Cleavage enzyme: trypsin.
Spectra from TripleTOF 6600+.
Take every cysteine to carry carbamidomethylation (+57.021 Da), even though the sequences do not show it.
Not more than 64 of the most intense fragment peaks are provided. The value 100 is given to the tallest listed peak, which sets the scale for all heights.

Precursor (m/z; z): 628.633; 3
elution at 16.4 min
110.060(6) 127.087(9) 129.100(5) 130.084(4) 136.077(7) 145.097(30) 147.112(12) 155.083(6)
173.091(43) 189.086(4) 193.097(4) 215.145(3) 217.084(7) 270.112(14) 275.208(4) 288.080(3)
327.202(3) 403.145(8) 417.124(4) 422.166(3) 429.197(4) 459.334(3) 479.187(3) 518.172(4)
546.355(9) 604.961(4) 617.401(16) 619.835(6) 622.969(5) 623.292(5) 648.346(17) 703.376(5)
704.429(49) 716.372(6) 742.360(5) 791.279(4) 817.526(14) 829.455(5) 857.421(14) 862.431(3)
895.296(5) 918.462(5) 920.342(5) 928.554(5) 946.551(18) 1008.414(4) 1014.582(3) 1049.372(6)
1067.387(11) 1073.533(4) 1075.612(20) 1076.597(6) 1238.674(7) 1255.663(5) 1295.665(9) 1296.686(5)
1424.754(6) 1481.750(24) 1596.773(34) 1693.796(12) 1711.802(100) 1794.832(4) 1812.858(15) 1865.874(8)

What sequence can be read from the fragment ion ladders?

Precursor (3+) at m/z 628.633: neutral mass 1882.877 Da.

Reading from the C-terminal end, the y series starts at water plus a proton (19.018):
y1 147.112: +128.094 = K
y2 275.208: +128.096 = K
y4 459.334: +184.126 = a gap that fits A + L/I (order open)
y5 546.355: +87.021 = S
y6 617.401: +71.046 = A
y7 704.429: +87.028 = S
y8 817.526: +113.097 = L/I
y9 946.551: +129.025 = E
y10 1075.612: +129.061 = E
y11 1238.674: +163.062 = Y
y ion 1424.754: +186.080 = a gap that fits W, or A + D, or E + G (order open)
y ion 1812.858: +388.104 = a gap, left open
From the last y ion up to MH+: 71.03 = A

b ions in order from the N-terminus, measured from a proton (1.007):
b2 173.091: +172.084 = a gap that fits A + T (order open)
b4 403.145: +230.054 = maybe D + D
b ion 1067.387: +664.242 = a gap, left open

The complement of y 1812.858 lies 101.06 from b 173.091: T
The complement of y 1424.754 lies 56.99 from b 403.145: G

What the steps support is AT[230.054]G[186.080]YEELSAS[184.126]KK; they leave the rest open. Each L may be isoleucine.

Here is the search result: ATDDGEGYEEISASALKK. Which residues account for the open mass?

The gap of 230.054 is DD, calculated 230.054.
The gap of 186.080 is EG, calculated 186.064.
The gap of 184.126 is AL, calculated 184.121.
Peptide mass: 1882.880 Da (calculated).

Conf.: very strong, 99%
Interpreted peaks: y1 (147.11), y2 (275.21), y4 (459.33), y5 (546.36), y6 (617.40), y7 (704.43), y8 (817.53), y9 (946.55), y10 (1075.61), y11 (1238.67), y11 2+ (619.84), y12 (1295.67), y12 2+ (648.35), y13 (1424.75), y14 (1481.75), y15 (1596.77), y16 (1711.80), y17 (1812.86), b2 (173.09), b4 (403.15), b10 (1067.39), y1-NH3 (130.08), y9-H2O (928.55), y16-H2O (1693.80), y17-H2O (1794.83), b2-H2O (155.08), b3-H2O (270.11), b8-H2O (791.28), b9-H2O (920.34), b10-H2O (1049.37), a2 (145.10), precursor-NH3 3+ (622.97), int DDGE (417.12), imm(Y) (136.08)